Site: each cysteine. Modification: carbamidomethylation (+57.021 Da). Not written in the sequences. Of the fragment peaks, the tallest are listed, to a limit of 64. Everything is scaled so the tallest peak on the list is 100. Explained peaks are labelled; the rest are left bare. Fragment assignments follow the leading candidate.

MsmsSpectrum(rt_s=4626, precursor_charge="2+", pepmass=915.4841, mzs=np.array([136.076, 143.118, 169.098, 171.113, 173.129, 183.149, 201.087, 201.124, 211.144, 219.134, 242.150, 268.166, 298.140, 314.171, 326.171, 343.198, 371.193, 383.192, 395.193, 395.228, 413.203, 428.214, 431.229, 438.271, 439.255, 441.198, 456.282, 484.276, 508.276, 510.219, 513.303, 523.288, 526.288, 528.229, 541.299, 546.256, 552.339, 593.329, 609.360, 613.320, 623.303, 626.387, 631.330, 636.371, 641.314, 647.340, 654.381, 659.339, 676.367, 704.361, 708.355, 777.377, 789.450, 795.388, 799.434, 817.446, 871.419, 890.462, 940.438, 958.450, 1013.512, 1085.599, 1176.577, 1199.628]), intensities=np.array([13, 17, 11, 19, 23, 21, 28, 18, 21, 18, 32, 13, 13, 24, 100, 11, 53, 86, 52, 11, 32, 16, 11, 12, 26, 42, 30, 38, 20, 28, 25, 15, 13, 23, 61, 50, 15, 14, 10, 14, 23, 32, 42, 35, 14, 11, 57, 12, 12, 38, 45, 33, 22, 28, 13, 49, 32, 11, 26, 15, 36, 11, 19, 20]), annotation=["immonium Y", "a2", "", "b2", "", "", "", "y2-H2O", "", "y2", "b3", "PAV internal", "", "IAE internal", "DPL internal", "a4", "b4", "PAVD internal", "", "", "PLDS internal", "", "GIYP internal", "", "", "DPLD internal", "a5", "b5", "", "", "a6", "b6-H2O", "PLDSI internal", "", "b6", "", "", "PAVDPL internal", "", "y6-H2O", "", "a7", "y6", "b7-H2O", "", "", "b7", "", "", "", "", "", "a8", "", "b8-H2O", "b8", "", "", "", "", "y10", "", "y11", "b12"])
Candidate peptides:
* GIAELGIYPAVDPLDSIS (confident)
Mods: none
Elemental formula: C83H132N18O28
Theoretical neutral mass: 1828.9458 Da
Precursor error: +4.3 ppm
Matched intensity: 60%
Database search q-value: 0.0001
Protein: ATP synthase subunit beta (LOC116305101, A0A6P8IV21)
Termini: one end was not made by the enzyme

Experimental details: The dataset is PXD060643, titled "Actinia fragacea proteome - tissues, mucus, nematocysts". Sample organism: Actinia fragacea. The sample: extract: SDT buffer protein extract, trypsin digest. Peptides were produced with trypsin as the protease. Data were collected with HCD fragmentation on Q Exactive HF.